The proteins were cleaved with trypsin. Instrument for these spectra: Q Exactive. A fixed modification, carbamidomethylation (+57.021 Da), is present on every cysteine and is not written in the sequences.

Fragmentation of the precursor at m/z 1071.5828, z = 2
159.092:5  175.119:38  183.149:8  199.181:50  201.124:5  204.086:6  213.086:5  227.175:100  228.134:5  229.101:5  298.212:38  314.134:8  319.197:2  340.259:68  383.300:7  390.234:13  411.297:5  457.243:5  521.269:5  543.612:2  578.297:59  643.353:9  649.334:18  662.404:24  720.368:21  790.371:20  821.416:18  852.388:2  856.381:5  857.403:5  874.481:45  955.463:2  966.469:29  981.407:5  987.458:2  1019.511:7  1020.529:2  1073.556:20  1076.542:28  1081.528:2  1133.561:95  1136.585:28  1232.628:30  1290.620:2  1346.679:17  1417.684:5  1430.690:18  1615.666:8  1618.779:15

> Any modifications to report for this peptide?
None.

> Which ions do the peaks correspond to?
y3+ +TAK at 319.197, y4+ +A at 390.234, y5+ +M at 521.269, y6+ +G at 578.297, y7+ +A at 649.334, y8+ +A at 720.368, y9+ +T at 821.416, y11+ +PT at 1019.511, y12+ +G at 1076.542, y13+ +G at 1133.561, y14+ +V at 1232.628, y15+ +N at 1346.679, y18+ +SNA at 1618.779, b2+ +LL at 227.175, b3+ +L at 340.259, y2-NH3+ at 201.124, a2+ at 199.181, LLA internal at 298.212, LLLA internal at 411.297

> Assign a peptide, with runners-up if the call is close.
LLLLASNANVGGPTTAAGMATAK
P(correct): 98%
Alternatives: none